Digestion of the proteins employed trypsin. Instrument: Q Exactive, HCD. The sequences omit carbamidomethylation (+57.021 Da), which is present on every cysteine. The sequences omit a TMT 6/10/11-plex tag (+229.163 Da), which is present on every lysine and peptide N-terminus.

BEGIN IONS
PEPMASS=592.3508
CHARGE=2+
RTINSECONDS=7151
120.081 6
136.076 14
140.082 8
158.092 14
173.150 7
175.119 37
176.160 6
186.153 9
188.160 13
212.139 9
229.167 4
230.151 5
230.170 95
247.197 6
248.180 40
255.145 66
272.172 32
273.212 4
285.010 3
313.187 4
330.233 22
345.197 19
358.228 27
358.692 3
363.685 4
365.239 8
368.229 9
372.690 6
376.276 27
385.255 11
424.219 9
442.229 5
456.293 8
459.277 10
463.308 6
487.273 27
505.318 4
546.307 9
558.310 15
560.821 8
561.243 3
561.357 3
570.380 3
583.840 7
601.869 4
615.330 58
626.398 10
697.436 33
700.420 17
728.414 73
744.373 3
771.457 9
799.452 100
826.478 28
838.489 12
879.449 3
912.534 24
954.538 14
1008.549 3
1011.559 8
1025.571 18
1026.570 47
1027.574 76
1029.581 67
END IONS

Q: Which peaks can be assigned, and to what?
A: y1 (175.12) | y2 (272.17) | y3 (385.26) | y4 (456.29) | y6 (626.40) | y7 (697.44) | y8 (826.48) | b1 (358.23) | b2 (487.27) | b3 (558.31) | b4 (615.33) | b5 (728.41) | b6 (799.45) | b7 (912.53) | y1-NH3 (158.09) | y2-NH3 (255.15) | y3-NH3 (368.23) | a1 (330.23) | a2 (459.28) | a5 (700.42) | a6 (771.46) | precursor-NH3^2 (583.84) | internal-AGLA (313.19) | cleaved tag (230.17)

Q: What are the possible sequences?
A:
#1 QEAGLALPR - 0.99

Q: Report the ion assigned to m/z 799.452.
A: m/z 799.452 is labelled b6, which refers to the first 6 residues (QEAGLA), charge 1+.

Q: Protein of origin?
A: Prolyl 3-hydroxylase 3 (P3H3, Q8IVL6), residues 230 to 238.